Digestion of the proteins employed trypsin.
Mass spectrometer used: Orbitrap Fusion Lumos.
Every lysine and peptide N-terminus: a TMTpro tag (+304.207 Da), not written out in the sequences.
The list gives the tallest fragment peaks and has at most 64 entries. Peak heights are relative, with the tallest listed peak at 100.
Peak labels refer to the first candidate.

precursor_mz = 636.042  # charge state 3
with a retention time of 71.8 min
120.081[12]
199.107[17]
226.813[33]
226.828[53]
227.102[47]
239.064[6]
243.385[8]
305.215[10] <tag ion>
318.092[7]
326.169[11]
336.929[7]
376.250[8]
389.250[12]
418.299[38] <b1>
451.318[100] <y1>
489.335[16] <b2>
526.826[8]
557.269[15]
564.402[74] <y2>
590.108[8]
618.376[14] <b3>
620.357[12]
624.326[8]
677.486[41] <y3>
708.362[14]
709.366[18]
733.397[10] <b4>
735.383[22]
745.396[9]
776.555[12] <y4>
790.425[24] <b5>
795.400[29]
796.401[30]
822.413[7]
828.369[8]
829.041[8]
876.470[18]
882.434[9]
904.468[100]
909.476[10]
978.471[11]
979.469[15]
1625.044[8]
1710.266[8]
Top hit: IAEDGDPQVLIK - 99%
Modified residues: only the fixed ones | Molecular formula: C73[13C]14H146N16[15N]4O26 | Matched intensity: 36% | Bonds covered: 9 of 11 | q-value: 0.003 | Observed mass: 1905.104 Da
Probable co-eluting peptide: LSDDSSSLSGFDLTR (3+), giving 389.25 = y3; 620.36 = b3; 708.36 = y6; 735.38 = b4; 795.40 = y7; 822.41 = b5